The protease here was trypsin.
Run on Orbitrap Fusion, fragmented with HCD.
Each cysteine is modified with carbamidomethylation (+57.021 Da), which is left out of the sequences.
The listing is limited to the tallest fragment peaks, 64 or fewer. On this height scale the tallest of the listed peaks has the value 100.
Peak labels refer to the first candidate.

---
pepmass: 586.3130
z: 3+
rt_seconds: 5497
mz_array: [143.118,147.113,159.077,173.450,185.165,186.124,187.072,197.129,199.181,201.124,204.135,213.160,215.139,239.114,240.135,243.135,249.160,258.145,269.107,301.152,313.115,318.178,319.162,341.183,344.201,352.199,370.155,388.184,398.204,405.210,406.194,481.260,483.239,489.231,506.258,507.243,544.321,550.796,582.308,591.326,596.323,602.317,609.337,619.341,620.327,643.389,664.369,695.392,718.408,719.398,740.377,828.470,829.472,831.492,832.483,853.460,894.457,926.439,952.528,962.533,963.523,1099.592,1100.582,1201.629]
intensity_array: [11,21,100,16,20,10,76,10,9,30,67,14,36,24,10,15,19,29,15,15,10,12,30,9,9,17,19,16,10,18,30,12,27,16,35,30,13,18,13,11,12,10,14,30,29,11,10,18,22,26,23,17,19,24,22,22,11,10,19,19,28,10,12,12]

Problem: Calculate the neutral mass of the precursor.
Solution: Taking the proton mass 1.00728 off the m/z and then multiplying by 3 gives 1755.917 Da.

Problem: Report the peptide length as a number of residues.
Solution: Peptide length = 17 residues.

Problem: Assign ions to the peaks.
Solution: 147.113 (y1 +K), 204.135 (y2 +G), 318.178 (y3 +N), 405.210 (y4 +S), 506.258 (y5 +T), 619.341 (y6 +I), 718.408 (y7 +V), 831.492 (y8 +L), 962.533 (y9 +M), 1099.592 (y10 +H), 187.072 (b2 +GE), 398.204 (b8++), 926.439 (b9 +M), 186.124 (y2-H2O), 301.152 (y3-NH3), 388.184 (y4-NH3), 489.231 (y5-NH3), 602.317 (y6-NH3), 313.115 (b4-H2O), 159.077 (a2), 240.135 (internal SGI-H2O), 258.145 (internal SGI), 344.201 (internal MLV), 352.199 (internal ITH), 370.155 (internal THM), 481.260 (internal HMLV), 483.239 (internal ITHM)

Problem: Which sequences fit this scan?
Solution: GESGIITHMLVITSNGK - 99%